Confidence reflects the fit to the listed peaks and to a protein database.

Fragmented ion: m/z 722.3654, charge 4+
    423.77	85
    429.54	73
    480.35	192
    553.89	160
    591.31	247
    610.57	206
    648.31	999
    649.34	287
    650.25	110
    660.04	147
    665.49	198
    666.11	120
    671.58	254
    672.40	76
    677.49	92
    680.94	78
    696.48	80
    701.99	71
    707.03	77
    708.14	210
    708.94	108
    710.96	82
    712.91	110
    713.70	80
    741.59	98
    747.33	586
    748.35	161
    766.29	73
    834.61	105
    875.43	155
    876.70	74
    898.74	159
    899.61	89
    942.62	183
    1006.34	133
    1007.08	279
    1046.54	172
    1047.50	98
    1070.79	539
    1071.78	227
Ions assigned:
591.31  y5
648.31  y6
747.33  y7
875.43  y8
423.77  b6^2
480.35  b7^2
553.89  b8^2
660.04  b10^2
898.74  b14^2
1006.34  b16^2
671.58  b16^3
1070.79  b17^2
766.29  b19^3
610.57  b9^2 or y11^2
834.61  y15^2 or b13^2
649.34  y6+i
748.35  y7+i
Best match: M(ox)RHYEIIFLVHPDQSEQVGGMVER
Certainty: 0.90
Mods: oxidation on M1 | Error: +12.9 ppm | Share of listed intensity explained: 62% | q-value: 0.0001

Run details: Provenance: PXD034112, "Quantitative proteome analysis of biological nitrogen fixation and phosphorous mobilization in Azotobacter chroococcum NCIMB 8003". The sample: organism: Azotobacter chroococcum; strain: NCIMB 8003; material: cells. Enzymatic digestion was performed using trypsin. MS instrument: Orbitrap Fusion | fragmentation: CID. Fragment tolerance: 0.5 m/z.